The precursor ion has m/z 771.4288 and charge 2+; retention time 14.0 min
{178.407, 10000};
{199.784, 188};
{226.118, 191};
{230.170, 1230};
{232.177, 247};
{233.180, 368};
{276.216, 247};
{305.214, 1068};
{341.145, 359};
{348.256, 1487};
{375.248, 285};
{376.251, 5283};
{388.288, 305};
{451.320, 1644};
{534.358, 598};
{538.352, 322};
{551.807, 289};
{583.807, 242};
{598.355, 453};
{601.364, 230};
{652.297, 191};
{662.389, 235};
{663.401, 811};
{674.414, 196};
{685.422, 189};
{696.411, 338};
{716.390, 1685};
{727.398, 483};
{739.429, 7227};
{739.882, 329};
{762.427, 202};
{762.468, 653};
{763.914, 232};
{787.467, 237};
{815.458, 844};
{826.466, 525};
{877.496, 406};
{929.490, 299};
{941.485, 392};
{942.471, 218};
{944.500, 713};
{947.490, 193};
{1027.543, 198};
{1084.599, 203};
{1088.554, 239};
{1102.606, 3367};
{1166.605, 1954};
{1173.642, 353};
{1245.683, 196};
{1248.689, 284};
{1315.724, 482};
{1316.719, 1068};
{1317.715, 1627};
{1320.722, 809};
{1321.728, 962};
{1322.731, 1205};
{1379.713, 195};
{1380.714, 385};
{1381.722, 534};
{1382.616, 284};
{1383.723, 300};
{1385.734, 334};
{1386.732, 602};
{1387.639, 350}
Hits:
1. (tmtpro)-APQDVEM(ox)K(tmtpro), 99%
Mods: a TMTpro tag on the N-terminus, oxidation on M7 and a TMTpro tag on K8
Elemental formula: C54[13C]14H114N12[15N]4O21S
Theoretical neutral mass: 1540.8416 Da
Precursor error: +0.9 ppm
Intensity explained: 54%
Cleavages seen: 6 of 7
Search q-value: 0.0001
Observed mass: 1540.843 Da
Residues the ladder does not order: P2-Q3
Peak assignments:
451.320: y1+
598.355: y2+
727.398: y3+
826.466: y4+
941.485: y5+
1166.605: y7+
583.807: y7++
376.251: b1+
601.364: b3+
716.390: b4+
815.458: b5+
944.500: b6+
534.358: y2-CH4SO+
663.401: y3-CH4SO+
762.468: y4-CH4SO+
877.496: y5-CH4SO+
1102.606: y7-CH4SO+
551.807: y7-CH4SO++
1027.543: b7-CH4SO+
348.256: a1+
787.467: a5+
739.429: prec-CH4SO++
762.427: prec-H2O++
341.145: PQD internal
305.214: intact tag

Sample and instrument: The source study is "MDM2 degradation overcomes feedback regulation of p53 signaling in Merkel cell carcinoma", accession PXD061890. The specimen is from Homo sapiens. The study tests whether degrading MDM2 (KTX-049, KT-253) activates p53 more potently than inhibiting it (DS-3032) in Merkel cell carcinoma. In this dataset, virus-positive MCC cell lines MKL-1 and WaGa were treated in triplicate with DMSO, KTX-049 or DS-3032 for 1 or 24 h. Their proteomes were profiled by TMT multiplexing, with each run being one fraction of a cell-line plex. Protein digestion was performed with trypsin. For these measurements the instrument was Orbitrap Fusion Lumos and fragmentation was done by HCD.